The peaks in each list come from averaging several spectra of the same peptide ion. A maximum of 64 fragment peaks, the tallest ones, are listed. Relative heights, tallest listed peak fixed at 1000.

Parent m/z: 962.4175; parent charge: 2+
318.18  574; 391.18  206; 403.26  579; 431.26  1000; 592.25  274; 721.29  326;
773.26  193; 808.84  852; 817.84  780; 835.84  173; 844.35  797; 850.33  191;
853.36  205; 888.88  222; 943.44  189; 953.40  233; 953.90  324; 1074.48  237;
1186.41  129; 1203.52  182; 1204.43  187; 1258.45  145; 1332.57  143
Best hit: IFGLPGDDQMEESNTAAE
Chance of being right: 90%
PTMs: none; Chemical formula: C80H122N20O33S; Calculated mass: 1922.8204 Da; Cleavages seen: 7 of 17; Residues the ladder does not order: I1-G3, P5-Q9, S13-N14, T15-E18
Marked peaks:
- 318.18: b3
- 391.18: y4
- 403.26: a4
- 431.26: b4
- 592.25: y6
- 721.29: y7
- 850.33: y8
- 943.44: b9
- 953.40: precursor-H2O(2+)
- 953.90: precursor-NH3(2+)
- 1074.48: b10
- 1203.52: b11
- 1332.57: b12

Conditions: Derived from Zea mays. How were the ions fragmented? By CID.